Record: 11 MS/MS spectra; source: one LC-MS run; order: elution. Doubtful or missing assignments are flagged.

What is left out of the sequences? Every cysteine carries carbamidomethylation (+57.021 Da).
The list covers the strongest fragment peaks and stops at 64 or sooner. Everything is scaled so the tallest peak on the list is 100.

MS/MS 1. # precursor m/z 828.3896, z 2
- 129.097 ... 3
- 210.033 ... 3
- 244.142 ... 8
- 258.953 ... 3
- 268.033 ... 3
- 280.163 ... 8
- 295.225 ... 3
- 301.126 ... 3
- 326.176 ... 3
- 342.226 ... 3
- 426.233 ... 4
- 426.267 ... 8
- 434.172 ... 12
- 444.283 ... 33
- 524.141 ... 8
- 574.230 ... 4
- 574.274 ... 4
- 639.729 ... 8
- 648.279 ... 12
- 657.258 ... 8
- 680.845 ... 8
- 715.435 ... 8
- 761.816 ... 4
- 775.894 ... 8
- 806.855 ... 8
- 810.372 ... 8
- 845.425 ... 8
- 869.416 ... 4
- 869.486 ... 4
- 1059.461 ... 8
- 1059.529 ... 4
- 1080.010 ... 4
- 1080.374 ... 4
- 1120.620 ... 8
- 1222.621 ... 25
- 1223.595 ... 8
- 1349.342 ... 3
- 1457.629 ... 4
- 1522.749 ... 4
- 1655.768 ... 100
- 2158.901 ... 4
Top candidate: AKLCKEDYTIHYD - probable
Precursor mass error: -0.9 ppm
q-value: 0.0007
Measured neutral mass: 1654.765 Da
Ions assigned:
* 434.172 = y3
* 845.425 = b7
* 1222.621 = b10
* 1522.749 = b12
* 1655.768 = precursor

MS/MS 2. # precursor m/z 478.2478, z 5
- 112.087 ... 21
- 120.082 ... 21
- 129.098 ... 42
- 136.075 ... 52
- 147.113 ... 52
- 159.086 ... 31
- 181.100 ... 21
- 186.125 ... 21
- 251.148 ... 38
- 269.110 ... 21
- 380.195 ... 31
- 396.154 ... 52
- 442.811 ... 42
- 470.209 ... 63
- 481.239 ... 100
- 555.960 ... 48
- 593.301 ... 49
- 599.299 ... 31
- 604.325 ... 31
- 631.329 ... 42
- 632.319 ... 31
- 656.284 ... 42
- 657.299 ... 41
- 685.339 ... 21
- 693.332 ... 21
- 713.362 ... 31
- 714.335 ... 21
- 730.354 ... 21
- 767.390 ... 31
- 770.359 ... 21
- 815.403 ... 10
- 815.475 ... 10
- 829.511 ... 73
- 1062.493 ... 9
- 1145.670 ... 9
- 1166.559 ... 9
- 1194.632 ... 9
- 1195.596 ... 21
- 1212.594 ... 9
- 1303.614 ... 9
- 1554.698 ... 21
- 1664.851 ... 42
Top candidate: LHETIEGGEVKPSDKYTELNK - probable
Precursor mass error: +0.4 ppm
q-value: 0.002
Measured neutral mass: 2386.203 Da
Ions assigned:
* 136.075 = immonium Y
* 147.113 = y1
* 251.148 = b2
* 380.195 = b3
* 481.239 = b4
* 604.325 = y5
* 767.390 = y6
* 1664.851 = y15

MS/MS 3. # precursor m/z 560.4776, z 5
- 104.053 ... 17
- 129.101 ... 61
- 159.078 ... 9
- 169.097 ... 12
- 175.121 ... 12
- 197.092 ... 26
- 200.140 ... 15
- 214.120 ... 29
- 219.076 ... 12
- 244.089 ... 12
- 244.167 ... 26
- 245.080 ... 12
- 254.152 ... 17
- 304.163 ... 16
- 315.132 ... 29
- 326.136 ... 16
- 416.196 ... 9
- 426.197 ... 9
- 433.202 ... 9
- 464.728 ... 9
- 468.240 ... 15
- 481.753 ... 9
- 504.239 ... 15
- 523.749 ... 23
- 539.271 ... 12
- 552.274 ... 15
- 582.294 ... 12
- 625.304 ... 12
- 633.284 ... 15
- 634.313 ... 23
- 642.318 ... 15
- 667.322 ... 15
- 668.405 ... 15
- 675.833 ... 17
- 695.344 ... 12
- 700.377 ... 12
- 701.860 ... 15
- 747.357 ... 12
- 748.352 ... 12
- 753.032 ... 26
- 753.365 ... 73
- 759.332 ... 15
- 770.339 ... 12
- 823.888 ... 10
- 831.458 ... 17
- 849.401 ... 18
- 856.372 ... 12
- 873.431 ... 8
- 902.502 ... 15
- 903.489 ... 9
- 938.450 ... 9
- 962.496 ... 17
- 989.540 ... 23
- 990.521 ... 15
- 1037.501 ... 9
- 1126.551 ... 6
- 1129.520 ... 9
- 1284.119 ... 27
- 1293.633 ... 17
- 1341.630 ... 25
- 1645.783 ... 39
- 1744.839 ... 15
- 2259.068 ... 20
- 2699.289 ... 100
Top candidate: VNEAKPTDAQVEDFKKEVHEAEER - confident
Precursor mass error: -0.1 ppm
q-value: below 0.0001
Measured neutral mass: 2797.352 Da
Ions assigned:
* 175.121 = y1
* 197.092 = b2-NH3
* 214.120 = b2
* 304.163 = y2
* 315.132 = int NEA
* 326.136 = b3-NH3
* 426.197 = y7-H2O++
* 433.202 = y3
* 504.239 = y4
* 582.294 = y14+++
* 633.284 = y5
* 753.032 = y19+++
* 770.339 = y6
* 1037.501 = b10-NH3
* 1126.551 = y9
* 1284.119 = y22-H2O++
* 1341.630 = y23-NH3++
* 1645.783 = y13
* 1744.839 = y14
* 2699.289 = y23

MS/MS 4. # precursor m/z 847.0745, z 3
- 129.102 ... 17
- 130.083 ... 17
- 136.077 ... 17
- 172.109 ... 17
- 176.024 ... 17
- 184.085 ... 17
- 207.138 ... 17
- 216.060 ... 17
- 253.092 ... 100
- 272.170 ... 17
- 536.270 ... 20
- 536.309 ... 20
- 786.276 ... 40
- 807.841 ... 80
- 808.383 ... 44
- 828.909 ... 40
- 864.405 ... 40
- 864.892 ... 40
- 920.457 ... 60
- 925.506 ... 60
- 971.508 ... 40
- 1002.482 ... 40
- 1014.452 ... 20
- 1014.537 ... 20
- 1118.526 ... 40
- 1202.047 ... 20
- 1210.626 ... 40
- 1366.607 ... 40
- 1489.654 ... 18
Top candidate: HDLAVYIIPSEDEHHSEYVSAK - possible
Measured neutral mass: 2538.202 Da
Ions assigned:
* 129.102 = y1-H2O
* 136.077 = immonium Y
* 253.092 = b2
* 807.841 = y14++
* 864.405 = y15++
* 920.457 = y8
* 925.506 = b8
* 1002.482 = y17++

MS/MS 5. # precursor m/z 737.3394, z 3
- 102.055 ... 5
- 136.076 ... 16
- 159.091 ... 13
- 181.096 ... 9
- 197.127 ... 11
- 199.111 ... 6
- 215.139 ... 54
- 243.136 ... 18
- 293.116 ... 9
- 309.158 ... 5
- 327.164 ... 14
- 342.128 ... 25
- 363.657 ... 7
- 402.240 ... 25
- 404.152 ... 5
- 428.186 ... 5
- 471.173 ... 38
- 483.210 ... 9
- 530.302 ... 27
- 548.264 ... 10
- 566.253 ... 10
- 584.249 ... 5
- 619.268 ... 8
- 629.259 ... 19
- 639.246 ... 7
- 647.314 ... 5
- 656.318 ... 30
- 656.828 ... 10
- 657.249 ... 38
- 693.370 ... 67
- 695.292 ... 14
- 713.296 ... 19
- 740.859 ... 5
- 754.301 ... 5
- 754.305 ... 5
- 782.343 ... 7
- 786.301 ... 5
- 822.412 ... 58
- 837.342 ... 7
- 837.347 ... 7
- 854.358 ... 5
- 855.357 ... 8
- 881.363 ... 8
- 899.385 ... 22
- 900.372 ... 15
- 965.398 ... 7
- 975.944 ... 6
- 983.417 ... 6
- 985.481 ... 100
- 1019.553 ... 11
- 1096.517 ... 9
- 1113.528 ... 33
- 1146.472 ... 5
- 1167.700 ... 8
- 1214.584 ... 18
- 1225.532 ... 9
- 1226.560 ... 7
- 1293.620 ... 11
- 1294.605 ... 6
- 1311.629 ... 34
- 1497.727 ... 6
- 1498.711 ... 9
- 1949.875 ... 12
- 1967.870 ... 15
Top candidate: ELPDEEWPTQYEYQNLR - confident
Precursor mass error: -0.0 ppm
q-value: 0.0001
Measured neutral mass: 2208.996 Da
Ions assigned:
* 102.055 = a1
* 136.076 = immonium Y
* 159.091 = immonium W
* 215.139 = a2
* 243.136 = b2
* 309.158 = int PTQ-H2O
* 327.164 = int PTQ
* 342.128 = int PDE
* 402.240 = y3
* 471.173 = int PDEE
* 530.302 = y4
* 548.264 = y8-H2O++
* 566.253 = b5-H2O
* 584.249 = b5
* 619.268 = int PTQYE
* 647.314 = y10-H2O++
* 656.318 = y10++
* 657.249 = int PDEEW
* 693.370 = y5
* 695.292 = b6-H2O
* 713.296 = b6
* 740.859 = y11-NH3++
* 754.301 = int PDEEWP
* 822.412 = y6
* 881.363 = b7-H2O
* 899.385 = b7
* 975.944 = y15-NH3++
* 985.481 = y7
* 1096.517 = y8-NH3
* 1113.528 = y8
* 1214.584 = y9
* 1225.532 = b10
* 1293.620 = y10-H2O
* 1294.605 = y10-NH3
* 1311.629 = y10
* 1497.727 = y11
* 1949.875 = y15-H2O
* 1967.870 = y15

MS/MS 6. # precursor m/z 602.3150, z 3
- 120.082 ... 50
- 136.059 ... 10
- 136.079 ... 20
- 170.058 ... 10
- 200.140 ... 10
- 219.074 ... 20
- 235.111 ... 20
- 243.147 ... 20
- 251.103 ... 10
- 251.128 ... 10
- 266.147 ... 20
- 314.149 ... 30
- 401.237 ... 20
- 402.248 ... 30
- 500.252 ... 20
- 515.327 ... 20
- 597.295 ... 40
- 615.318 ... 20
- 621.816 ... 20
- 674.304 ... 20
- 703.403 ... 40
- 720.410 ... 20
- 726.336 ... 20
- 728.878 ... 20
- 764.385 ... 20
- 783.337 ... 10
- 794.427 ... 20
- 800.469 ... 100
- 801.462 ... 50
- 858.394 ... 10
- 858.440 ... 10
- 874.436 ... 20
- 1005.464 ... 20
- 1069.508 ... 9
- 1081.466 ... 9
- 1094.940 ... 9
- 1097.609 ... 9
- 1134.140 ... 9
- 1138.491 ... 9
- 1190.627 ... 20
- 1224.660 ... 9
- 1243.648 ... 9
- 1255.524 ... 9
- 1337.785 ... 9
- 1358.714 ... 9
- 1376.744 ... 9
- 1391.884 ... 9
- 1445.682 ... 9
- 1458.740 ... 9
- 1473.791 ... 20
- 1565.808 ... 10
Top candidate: MSLPVSFNEPTSLVQR - probable
Precursor mass error: +2.4 ppm
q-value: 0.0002
Measured neutral mass: 1803.923 Da
Ions assigned:
* 120.082 = immonium F
* 235.111 = int SF
* 314.149 = b3-H2O
* 402.248 = y3
* 515.327 = y4
* 597.295 = b6-H2O
* 615.318 = b6
* 703.403 = y6
* 728.878 = y13-NH3++
* 800.469 = y7
* 858.440 = b8-H2O
* 1005.464 = b9
* 1190.627 = y10
* 1358.714 = y12-H2O
* 1376.744 = y12
* 1473.791 = y13

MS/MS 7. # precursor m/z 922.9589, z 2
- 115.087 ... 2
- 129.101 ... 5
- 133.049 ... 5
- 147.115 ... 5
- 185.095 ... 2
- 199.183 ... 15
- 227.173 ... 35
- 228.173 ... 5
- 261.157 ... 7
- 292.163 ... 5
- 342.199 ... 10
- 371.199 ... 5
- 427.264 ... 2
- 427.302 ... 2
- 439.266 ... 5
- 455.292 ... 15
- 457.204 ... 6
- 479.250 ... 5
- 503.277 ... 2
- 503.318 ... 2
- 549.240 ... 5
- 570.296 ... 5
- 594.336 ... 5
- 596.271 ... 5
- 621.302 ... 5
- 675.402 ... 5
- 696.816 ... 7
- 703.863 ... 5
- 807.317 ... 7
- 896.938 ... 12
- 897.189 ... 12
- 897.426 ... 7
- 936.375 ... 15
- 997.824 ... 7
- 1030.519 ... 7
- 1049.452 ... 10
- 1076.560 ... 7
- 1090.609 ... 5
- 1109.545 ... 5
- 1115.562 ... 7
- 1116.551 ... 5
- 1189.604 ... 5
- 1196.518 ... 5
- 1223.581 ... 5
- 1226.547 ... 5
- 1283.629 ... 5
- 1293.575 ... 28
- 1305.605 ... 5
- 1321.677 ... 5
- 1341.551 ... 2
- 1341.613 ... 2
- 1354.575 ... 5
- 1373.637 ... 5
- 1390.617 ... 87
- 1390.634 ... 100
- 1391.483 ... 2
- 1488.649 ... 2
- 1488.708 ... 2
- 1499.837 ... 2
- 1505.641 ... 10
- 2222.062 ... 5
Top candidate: ILIDPPFLEEECQNK - confident
Precursor mass error: +0.3 ppm
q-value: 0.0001
Measured neutral mass: 1843.903 Da
Ions assigned:
* 129.101 = y1-H2O
* 147.115 = y1
* 199.183 = a2
* 227.173 = b2
* 261.157 = y2
* 342.199 = int LID
* 455.292 = b4
* 457.204 = int DPPF
* 549.240 = y4
* 807.317 = y6
* 936.375 = y7
* 1049.452 = y8
* 1196.518 = y9
* 1293.575 = y10
* 1390.634 = y11
* 1488.649 = y12-NH3
* 1505.641 = y12

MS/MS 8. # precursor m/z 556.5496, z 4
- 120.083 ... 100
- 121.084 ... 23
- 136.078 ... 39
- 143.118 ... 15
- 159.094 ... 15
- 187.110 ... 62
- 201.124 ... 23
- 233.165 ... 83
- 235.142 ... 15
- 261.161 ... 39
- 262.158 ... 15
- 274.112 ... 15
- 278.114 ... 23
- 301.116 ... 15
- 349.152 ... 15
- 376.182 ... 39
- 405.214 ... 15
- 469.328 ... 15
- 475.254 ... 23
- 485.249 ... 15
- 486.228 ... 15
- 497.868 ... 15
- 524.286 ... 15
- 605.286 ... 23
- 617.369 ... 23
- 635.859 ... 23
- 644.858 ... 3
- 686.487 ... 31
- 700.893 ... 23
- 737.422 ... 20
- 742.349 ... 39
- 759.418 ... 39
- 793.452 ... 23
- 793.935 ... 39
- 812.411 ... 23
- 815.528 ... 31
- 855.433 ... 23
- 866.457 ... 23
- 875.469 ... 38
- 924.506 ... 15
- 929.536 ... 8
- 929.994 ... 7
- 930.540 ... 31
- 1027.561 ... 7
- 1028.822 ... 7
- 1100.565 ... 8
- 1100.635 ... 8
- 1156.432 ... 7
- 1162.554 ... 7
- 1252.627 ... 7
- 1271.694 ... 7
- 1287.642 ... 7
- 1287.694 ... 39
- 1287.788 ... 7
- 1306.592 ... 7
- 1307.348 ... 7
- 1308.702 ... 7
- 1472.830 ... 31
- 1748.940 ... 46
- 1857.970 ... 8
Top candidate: FIDVYNAIEDIKANTNKVR - probable
Precursor mass error: -0.1 ppm
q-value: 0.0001
Measured neutral mass: 2222.169 Da
Ions assigned:
* 120.083 = immonium F
* 136.078 = immonium Y
* 233.165 = a2
* 261.161 = b2
* 278.114 = int YN
* 376.182 = b3
* 475.254 = b4
* 617.369 = y5
* 700.893 = y12++
* 793.452 = y14++
* 866.457 = y15-NH3++
* 924.506 = y16++
* 930.540 = y8
* 1162.554 = b10-H2O
* 1287.694 = y11
* 1748.940 = y15

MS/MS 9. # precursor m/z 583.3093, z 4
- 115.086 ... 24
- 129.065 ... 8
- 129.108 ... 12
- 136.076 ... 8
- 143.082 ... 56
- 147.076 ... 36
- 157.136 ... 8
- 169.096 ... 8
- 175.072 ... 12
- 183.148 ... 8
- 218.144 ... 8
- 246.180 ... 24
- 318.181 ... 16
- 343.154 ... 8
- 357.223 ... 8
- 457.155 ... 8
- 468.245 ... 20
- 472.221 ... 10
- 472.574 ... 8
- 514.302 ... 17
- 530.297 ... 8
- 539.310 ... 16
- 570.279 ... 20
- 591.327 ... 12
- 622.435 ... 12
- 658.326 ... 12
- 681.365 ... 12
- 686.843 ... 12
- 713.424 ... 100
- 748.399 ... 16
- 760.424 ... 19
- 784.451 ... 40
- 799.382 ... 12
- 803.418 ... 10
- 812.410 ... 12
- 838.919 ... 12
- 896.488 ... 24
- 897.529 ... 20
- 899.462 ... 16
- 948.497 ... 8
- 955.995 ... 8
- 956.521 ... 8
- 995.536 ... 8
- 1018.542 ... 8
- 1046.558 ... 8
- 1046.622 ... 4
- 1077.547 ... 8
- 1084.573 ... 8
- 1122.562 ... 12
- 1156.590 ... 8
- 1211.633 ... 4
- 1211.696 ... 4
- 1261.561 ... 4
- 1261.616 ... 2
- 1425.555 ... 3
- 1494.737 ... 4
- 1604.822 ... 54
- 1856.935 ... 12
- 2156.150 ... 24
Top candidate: SSNDLLTRDFFHLAPAAIDVK - probable
Precursor mass error: +0.6 ppm
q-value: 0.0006
Measured neutral mass: 2329.208 Da
Ions assigned:
* 147.076 = a2
* 175.072 = b2
* 246.180 = y2
* 468.245 = int PAAID
* 591.327 = y11++
* 681.365 = y18+++
* 713.424 = y7
* 748.399 = y20+++
* 784.451 = y8
* 897.529 = y9
* 1856.935 = b17
* 2156.150 = y19

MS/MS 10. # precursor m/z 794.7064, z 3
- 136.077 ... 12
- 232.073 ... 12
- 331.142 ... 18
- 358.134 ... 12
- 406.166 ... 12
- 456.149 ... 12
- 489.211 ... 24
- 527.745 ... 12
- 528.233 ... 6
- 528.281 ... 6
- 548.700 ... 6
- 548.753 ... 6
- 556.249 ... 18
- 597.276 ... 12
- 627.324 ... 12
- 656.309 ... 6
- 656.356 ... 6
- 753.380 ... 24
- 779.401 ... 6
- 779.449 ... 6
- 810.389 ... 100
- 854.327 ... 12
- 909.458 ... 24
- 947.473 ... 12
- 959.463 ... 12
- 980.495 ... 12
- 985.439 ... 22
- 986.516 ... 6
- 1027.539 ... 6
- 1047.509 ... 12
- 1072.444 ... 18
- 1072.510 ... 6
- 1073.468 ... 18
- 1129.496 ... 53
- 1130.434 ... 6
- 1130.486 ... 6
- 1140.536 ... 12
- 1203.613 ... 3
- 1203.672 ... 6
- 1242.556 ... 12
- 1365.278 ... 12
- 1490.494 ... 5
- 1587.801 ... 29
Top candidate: (+42.01)-M(+15.99)EHPAFTLSGLCAVGGVMGYAR - probable
Precursor mass error: +0.3 ppm
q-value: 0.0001
Measured neutral mass: 2381.097 Da
Ions assigned:
* 136.077 = immonium Y
* 232.073 = int CA
* 331.142 = int GLC
* 456.149 = b3
* 489.211 = b4-CH4SO
* 556.249 = b10-H2O++
* 597.276 = y5
* 753.380 = y7
* 810.389 = y8
* 909.458 = y9
* 980.495 = y10
* 985.439 = b8
* 1129.496 = b10
* 1140.536 = y11

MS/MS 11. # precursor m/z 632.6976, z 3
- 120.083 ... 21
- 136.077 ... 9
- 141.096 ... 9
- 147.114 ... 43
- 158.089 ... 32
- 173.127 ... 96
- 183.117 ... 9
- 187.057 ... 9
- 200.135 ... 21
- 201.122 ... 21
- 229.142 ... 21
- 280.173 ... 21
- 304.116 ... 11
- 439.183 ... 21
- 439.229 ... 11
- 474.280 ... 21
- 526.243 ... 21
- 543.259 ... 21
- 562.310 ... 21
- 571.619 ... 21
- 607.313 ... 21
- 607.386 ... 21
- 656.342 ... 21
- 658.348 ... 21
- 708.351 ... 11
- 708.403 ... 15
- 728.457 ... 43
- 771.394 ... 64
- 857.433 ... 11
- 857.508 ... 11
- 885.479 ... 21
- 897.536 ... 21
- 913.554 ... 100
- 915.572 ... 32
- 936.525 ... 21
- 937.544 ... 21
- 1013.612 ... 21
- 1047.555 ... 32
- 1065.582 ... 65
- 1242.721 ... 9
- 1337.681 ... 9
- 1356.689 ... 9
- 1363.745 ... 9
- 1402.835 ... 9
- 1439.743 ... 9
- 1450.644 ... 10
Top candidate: NIDSLIDLVGQGNVLVVK - probable
Precursor mass error: -1.0 ppm
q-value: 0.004
Measured neutral mass: 1895.071 Da
Ions assigned:
* 147.114 = y1
* 173.127 = y3++
* 771.394 = b7
* 913.554 = y9

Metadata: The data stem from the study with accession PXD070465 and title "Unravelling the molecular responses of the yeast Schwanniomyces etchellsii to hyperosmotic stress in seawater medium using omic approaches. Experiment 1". Conditions of this sample: organism: Schwanniomyces etchellsii; strain: CECT 11406; material: yeast cells. Peptides were produced with trypsin as the protease. Instrument: TripleTOF 6600+.